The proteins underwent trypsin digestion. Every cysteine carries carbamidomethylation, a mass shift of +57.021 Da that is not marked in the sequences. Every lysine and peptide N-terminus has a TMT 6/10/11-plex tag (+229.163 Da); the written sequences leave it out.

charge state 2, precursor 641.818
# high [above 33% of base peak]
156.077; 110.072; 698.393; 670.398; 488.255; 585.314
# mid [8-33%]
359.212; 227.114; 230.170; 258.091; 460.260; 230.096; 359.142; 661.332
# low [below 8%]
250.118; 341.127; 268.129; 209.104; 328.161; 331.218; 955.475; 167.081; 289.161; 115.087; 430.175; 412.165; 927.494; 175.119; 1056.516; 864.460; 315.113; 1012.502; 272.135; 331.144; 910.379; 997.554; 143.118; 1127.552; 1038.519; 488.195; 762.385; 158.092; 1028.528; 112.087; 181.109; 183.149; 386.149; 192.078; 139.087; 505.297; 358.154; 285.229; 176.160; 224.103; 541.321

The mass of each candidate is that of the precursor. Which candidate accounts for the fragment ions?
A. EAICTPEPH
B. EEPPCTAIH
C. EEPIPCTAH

EEPIPCTAH (C).

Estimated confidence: almost certain
Peak assignments:
m/z 110.072: immonium H
m/z 156.077: y1
m/z 209.104: y2-H2O
m/z 227.114: y2
m/z 230.096: PC-CO internal
m/z 230.170: cleaved tag
m/z 258.091: PC internal
m/z 328.161: y3
m/z 331.218: a1
m/z 359.212: b1
m/z 430.175: PCTA internal
m/z 460.260: a2
m/z 488.195: y4
m/z 488.255: b2
m/z 585.314: b3
m/z 670.398: a4
m/z 698.393: b4
m/z 955.475: b6
m/z 1028.528: a7
m/z 1038.519: b7-H2O
m/z 1056.516: b7
m/z 1127.552: b8